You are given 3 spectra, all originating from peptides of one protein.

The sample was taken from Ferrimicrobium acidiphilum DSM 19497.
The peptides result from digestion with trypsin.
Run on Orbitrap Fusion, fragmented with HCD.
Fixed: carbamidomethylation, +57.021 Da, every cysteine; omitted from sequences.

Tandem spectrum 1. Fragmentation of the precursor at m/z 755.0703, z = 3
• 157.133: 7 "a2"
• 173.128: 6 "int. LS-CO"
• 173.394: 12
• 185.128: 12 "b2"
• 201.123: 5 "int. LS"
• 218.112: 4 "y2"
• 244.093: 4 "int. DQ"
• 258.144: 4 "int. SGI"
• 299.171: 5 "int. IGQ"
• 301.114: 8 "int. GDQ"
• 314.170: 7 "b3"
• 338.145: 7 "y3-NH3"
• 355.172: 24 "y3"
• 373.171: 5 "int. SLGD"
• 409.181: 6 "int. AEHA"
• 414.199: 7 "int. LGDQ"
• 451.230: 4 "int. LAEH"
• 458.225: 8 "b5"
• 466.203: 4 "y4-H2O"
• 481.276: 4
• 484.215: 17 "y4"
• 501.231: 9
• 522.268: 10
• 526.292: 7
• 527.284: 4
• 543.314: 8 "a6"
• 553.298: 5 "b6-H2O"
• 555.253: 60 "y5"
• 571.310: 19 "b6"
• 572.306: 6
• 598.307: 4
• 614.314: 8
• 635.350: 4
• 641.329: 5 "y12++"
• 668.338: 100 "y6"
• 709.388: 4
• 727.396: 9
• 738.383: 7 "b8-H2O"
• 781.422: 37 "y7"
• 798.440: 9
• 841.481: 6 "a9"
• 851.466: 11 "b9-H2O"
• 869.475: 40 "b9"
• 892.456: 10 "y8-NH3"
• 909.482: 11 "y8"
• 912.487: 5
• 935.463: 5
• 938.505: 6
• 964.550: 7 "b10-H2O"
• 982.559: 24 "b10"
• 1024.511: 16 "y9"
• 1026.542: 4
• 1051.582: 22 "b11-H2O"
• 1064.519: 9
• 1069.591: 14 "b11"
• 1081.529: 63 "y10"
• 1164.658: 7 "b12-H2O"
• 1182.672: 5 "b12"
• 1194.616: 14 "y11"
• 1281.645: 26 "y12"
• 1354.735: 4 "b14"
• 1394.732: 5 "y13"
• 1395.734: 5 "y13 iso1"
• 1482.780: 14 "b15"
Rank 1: LAESGIGQLLSLGDQILAEHAQ
Confidence: confident, 99%

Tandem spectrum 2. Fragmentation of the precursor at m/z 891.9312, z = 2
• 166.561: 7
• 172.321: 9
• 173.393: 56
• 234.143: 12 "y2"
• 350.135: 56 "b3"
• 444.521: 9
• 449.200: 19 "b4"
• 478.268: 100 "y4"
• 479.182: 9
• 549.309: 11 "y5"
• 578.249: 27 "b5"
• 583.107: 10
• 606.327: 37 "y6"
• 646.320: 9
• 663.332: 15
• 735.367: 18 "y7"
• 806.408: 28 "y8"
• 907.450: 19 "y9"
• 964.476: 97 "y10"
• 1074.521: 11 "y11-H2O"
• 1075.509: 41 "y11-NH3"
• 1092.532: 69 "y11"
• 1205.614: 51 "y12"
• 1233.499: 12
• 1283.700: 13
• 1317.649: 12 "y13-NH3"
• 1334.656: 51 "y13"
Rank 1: GEYVEIQGTAEGAPFSK
Confidence: confident, 99%

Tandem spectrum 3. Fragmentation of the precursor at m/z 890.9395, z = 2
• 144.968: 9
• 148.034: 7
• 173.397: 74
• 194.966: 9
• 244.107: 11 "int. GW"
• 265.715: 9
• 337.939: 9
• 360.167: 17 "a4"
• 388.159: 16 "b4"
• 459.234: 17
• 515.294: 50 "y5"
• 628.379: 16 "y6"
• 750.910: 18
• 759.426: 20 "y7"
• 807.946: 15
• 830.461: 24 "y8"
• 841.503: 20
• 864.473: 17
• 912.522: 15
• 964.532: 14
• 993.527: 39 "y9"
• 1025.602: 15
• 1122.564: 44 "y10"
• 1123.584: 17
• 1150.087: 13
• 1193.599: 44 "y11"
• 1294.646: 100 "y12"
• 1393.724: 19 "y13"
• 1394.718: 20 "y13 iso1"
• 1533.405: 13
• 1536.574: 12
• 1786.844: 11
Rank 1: GSGWVTAEYAMLPAATR
Confidence: confident, 99%

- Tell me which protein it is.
  Ribonuclease PH (rph, A0A0D8FXU6).

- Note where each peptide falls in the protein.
  GSGWVTAEYAMLPAATR (57-73), GEYVEIQGTAEGAPFSK (197-213), LAESGIGQLLSLGDQILAEHAQ (222-243).

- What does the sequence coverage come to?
  The peptides cover 56 of the 243 residues, i.e. 23%.